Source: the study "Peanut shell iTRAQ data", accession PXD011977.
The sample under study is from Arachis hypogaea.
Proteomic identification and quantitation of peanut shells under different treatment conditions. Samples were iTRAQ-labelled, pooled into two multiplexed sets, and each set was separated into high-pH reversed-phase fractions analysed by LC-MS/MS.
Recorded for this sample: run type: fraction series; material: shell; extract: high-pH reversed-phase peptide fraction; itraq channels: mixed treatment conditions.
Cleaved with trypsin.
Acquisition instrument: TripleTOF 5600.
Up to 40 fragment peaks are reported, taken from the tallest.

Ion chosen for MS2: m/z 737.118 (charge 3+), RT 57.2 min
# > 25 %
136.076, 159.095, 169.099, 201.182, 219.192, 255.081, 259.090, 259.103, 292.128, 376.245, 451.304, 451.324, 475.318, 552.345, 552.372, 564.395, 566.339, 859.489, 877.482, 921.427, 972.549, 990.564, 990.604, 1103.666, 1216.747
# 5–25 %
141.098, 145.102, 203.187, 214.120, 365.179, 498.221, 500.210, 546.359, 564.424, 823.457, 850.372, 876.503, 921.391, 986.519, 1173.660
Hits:
1) [+304.2054]-LGDSLSLIIQTSLLK[+304.2054] [very strong, 99%]
PTMs: an iTRAQ 8-plex tag on the N-terminus and an iTRAQ 8-plex tag on K15
Formula: C86[13C]14H177N23[15N]2O29
Theoretical neutral mass: 2208.3554 Da
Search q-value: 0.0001
Measured neutral mass: 2208.332 Da
Order taken from the database: L1-G2, D3-S6, Q10-L13
Assignments: 451.324 (y1), 475.318 (b2), 564.395 (y2), 859.489 (b6-18), 877.482 (b6), 972.549 (b7-18), 990.564 (b7), 1103.666 (b8), 1216.747 (b9)